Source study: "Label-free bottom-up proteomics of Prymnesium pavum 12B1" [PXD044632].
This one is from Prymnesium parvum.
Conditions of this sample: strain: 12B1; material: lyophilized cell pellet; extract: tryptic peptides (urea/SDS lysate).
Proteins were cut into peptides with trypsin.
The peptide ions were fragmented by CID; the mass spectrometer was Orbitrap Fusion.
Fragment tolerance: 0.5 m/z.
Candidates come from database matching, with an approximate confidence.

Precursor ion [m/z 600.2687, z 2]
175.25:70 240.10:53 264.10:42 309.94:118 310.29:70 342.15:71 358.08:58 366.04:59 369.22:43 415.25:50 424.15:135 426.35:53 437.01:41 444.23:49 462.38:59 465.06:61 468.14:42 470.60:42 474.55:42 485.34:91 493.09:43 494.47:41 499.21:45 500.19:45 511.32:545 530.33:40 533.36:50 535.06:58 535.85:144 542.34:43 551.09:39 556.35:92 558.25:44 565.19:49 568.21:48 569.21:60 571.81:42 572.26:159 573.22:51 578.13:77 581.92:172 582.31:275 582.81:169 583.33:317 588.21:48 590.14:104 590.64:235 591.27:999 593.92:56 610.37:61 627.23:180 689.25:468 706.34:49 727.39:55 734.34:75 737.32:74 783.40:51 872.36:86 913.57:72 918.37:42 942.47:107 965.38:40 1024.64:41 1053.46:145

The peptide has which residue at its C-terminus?
K, lysine.

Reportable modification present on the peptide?
Yes, the peptide bears acetylation on the N-terminus and oxidation on M4.

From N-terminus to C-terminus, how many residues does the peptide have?
10 residues in total.

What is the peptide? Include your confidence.
1. (+42.01)-SQGM(+15.99)QVSNYK - secure, 99%

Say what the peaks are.
mz,ion
240.10,b2-H2O
309.94,y2
424.15,y3
444.23,b4-H2O
462.38,b4
511.32,y4
535.85,y9^2
572.26,b5-H2O
590.14,b5
591.27,precursor-H2O^2
610.37,y5
689.25,b6
872.36,b8-H2O
942.47,y8
1053.46,b9

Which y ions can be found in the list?
y2, y3, y4, y5, y8 and y9.

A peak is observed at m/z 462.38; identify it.
It is b4 at m/z 462.38: the first 4 residues (SQGM), charge 1+.

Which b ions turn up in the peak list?
b4, b5, b6 and b9.